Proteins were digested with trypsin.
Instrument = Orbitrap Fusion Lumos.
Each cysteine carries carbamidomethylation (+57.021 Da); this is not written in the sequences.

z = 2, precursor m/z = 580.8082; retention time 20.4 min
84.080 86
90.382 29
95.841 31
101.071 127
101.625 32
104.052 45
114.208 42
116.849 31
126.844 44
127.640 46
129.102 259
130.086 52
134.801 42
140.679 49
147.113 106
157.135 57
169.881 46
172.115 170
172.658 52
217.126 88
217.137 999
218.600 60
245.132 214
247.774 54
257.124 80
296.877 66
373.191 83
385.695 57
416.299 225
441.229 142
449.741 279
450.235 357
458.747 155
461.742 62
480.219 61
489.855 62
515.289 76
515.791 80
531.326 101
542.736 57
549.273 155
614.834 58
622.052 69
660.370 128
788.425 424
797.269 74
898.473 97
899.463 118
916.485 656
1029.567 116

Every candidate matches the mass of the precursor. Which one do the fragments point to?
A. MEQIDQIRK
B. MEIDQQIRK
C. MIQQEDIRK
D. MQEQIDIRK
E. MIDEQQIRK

C

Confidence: very high, 99%
Ions assigned:
84.080 → Imm-K-NH3
101.071 → Imm-Q
104.052 → Imm-M
129.102 → y1-H2O+
130.086 → y1-NH3+
147.113 → y1+
217.137 → a2+
245.132 → b2+
257.124 → int QQ
373.191 → b3+
416.299 → y3+
449.741 → y7-H2O++
450.235 → y7-NH3++
458.747 → y7++
515.289 → y8++
515.791 → y8++ isotope
531.326 → y4+
660.370 → y5+
788.425 → y6+
898.473 → y7-H2O+
899.463 → y7-NH3+
916.485 → y7+
1029.567 → y8+